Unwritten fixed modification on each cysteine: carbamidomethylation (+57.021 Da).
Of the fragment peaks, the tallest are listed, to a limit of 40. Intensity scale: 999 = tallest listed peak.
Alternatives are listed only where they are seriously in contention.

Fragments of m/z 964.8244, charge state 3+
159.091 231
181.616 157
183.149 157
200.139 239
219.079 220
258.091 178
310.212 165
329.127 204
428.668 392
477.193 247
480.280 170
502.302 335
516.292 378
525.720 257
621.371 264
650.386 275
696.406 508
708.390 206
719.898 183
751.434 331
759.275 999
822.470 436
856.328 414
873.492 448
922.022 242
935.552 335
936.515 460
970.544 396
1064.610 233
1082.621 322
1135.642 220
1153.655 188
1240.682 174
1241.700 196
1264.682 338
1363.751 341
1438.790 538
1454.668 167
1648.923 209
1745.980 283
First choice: WEDPCAPPPPPPLPTSAFLATGLGYLK (confidence 99%)
Mods: only the fixed ones
Intensity explained: 62%
Bonds covered: 15 of 26
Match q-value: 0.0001
Protein match: Protein cup (cup, Q9VMA3)
Position in protein: 91-117
Species: Drosophila melanogaster
Residues the ladder does not order: W1-A6, P12-L13, P14-T15, G22-L23, G24-K27
Labelled peaks: 480.28 = y(4)+ | 650.39 = y(6)+ | 751.43 = y(7)+ | 822.47 = y(8)+ | 935.55 = y(9)+ | 1082.62 = y(10)+ | 1153.66 = y(11)+ | 1240.68 = y(12)+ | 1438.79 = y(14)+ | 719.90 = y(14)++ | 1648.92 = y(16)+ | 1745.98 = y(17)+ | 873.49 = y(17)++ | 922.02 = y(18)++ | 970.54 = y(19)++ | 759.28 = b(6)+ | 856.33 = b(7)+ | 1454.67 = b(13)+ | 1064.61 = y(10)-H2O+ | 1135.64 = y(11)-H2O+ | 258.09 = internal PC | 329.13 = internal PCA | 502.30 = internal PPPPL | 159.09 = imm W

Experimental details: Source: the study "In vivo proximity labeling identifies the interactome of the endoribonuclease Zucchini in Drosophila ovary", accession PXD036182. The sample under study is from Drosophila melanogaster. Sample details: material: ovary; genotype: transgenic Zucchini-TurboID; treatment: bait: Zucchini-TurboID; extract: streptavidin-enriched biotinylated peptides. Digestion of the proteins employed trypsin. MS instrument: Orbitrap Eclipse | fragmentation: HCD.